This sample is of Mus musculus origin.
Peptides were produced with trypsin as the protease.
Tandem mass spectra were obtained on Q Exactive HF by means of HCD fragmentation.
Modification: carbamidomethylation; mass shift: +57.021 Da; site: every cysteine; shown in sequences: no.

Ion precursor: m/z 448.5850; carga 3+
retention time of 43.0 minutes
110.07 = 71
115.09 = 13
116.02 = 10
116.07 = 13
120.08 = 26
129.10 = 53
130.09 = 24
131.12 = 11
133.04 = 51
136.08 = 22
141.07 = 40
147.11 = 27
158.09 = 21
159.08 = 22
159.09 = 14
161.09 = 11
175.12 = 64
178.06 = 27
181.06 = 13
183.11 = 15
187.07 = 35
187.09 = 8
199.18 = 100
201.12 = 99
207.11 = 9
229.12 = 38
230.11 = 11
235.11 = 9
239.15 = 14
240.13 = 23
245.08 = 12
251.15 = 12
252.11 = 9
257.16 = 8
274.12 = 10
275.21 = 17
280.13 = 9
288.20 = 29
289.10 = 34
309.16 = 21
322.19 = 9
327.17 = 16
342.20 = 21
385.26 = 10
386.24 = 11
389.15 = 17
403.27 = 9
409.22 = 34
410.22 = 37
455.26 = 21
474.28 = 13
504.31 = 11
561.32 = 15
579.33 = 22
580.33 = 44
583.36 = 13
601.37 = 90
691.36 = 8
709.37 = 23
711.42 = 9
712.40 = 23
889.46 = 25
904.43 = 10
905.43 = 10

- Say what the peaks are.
  y(1) = 147.11, y(2) = 275.21, y(3) = 403.27, y(4) = 504.31, y(5) = 601.37, y(7) = 889.46, b(3) = 342.20, y(1)-H2O = 129.10, y(1)-NH3 = 130.09, y(3)-H2O = 385.26, y(3)-NH3 = 386.24, y(5)-H2O = 583.36, y(6)-H2O = 711.42, y(6)-NH3 = 712.40, a(2) = 199.18, internal QPT-H2O = 309.16, internal QPT = 327.17, internal DLC = 389.15, internal PTQK = 455.26, immonium C(cam) = 133.04

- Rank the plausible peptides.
  LIDLCQPTQKK 98%

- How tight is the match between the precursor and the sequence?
  The m/z calculates to 448.5832, so the error is +3.9 ppm.